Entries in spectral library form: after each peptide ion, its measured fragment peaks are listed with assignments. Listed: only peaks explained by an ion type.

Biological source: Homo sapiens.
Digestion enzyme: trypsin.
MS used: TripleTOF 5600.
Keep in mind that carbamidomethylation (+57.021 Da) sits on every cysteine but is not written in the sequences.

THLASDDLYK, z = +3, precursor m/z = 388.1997
86.099; 309 L/I immonium
110.071; 190 H immonium
147.111; 291 y1
239.113; 795 b2
304.142; 233 b6-H2O 2+
310.180; 957 y2
352.199; 739 b3
370.667; 204 b7 2+
423.268; 324 y3
510.272; 495 b5
538.285; 999 y4
625.286; 458 b6
653.312; 440 y5
722.299; 236 b7-H2O
722.336; 175 y6-H2O
740.329; 542 b7
740.357; 205 y6
P(correct): 90%

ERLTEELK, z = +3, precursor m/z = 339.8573
84.082; 272 K-NH3 immonium
86.095; 332 L/I immonium
129.103; 198 y1-H2O
130.086; 221 y1-NH3
147.111; 527 y1
241.639; 207 b4-H2O 2+
260.197; 543 y2
268.141; 723 b2-H2O
269.124; 268 b2-NH3
286.151; 347 b2
306.162; 165 b5-H2O 2+
333.855; 356 prec-H2O 3+
371.225; 751 y3-H2O
381.229; 588 b3-H2O
389.240; 837 y3
399.236; 356 b3
482.264; 800 b4-H2O
500.274; 847 b4
518.285; 999 y4
619.330; 176 y5
629.331; 182 b5
P(correct): 99%

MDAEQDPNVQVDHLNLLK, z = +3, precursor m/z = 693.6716
104.053; 880 M immonium
147.111; 406 y1
247.079; 606 b2
318.108; 746 b3
444.169; 502 int DAEQ
447.155; 684 b4
695.407; 733 y12 2+
737.464; 419 y6
744.405; 395 y13-NH3 2+
807.930; 468 y14-H2O 2+
808.433; 752 y14-NH3 2+
816.936; 402 y14 2+
852.505; 607 y7
872.461; 334 y15-H2O 2+
881.449; 746 y15 2+
951.574; 351 y8
1062.586; 999 y9-NH3
1079.615; 866 y9
P(correct): 99%

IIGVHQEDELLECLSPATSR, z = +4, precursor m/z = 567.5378
86.098; 543 L/I immonium
133.044; 144 C(cam) immonium
169.098; 66 int PA
199.182; 196 a2
201.123; 66 int LS
227.174; 81 b2
243.135; 77 int EL
266.151; 107 y5 2+
363.201; 108 y3
434.236; 262 y4
513.274; 61 y5-H2O
520.320; 83 b5
531.295; 999 y5
600.315; 57 y6-H2O
618.320; 756 y6
891.431; 102 y8
892.469; 152 b8
1003.504; 77 b18 2+
1021.494; 735 b9
1134.560; 242 b10
1247.680; 185 b11
1376.678; 77 b12
P(correct): 99%

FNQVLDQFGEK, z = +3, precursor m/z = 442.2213
84.045; 102 E-H2O immonium
86.098; 431 L/I immonium
101.072; 198 Q immonium
120.081; 346 F immonium
130.088; 74 y1-NH3
147.115; 112 y1
245.089; 79 b2-NH3
258.147; 93 y2-H2O
262.122; 192 b2
295.651; 74 y5-H2O 2+
333.181; 509 y3
342.179; 85 int NQV
362.186; 74 a3
390.174; 794 b3
472.218; 180 b4-NH3
480.246; 829 y4
489.250; 990 b4
585.305; 74 b5-NH3
591.270; 397 y5-NH3
602.320; 136 b5
608.297; 131 y5
706.314; 98 y6-NH3
717.347; 96 b6
723.327; 999 y6
818.405; 113 y7-H2O
836.421; 122 y7
845.411; 122 b7
P(correct): 99%